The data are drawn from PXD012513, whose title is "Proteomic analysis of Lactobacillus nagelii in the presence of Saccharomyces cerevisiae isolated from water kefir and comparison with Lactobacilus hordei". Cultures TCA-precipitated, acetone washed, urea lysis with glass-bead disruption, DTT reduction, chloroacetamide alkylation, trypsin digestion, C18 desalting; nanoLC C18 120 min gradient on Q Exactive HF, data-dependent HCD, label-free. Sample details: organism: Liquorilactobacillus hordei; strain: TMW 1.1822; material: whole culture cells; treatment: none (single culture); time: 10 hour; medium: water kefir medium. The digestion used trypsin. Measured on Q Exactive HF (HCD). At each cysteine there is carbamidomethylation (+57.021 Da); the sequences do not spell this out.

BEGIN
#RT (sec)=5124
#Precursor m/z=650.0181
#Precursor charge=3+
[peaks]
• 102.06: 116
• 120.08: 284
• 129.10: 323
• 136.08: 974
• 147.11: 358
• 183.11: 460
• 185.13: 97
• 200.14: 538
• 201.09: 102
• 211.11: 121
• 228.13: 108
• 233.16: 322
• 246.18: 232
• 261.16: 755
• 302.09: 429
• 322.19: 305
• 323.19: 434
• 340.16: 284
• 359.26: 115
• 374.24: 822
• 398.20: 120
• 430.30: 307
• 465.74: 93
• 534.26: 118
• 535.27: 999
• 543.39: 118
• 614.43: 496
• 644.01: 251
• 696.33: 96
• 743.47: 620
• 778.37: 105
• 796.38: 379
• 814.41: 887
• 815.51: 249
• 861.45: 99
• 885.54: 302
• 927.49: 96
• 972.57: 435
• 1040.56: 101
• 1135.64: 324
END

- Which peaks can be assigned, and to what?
    147.11 y1 +K
  246.18 y2 +V
  359.26 y3 +L
  430.30 y4 +A
  543.39 y5 +I
  614.43 y6 +A
  743.47 y7 +E
  885.54 y9 +AA
  972.57 y10 +S
  1135.64 y11 +Y
  228.13 b2 +QV
  129.10 y1-H2O
  211.11 b2-NH3
  696.33 b6-H2O
  796.38 b7-NH3
  398.20 b7-H2O++
  200.14 a2
  644.01 precursor-H2O+++
  185.13 int. AI
  201.09 int. AE
  102.06 imm(E)
  136.08 imm(Y)

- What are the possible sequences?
  1. QVEDNKVYSAAEAIALVK	very strong, 99%

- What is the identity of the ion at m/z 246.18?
  m/z 246.18, ion y2, the last 2 residues (VK), charge 1+.

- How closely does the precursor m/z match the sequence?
  Referenced to the computed m/z of 650.0177, the error is +0.6 ppm.

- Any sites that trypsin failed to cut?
  1 left uncut: after K6.

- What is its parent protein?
  Large ribosomal subunit protein uL1 (rplA, A0A3S6QSG1, Liquorilactobacillus hordei), residues 14 to 31.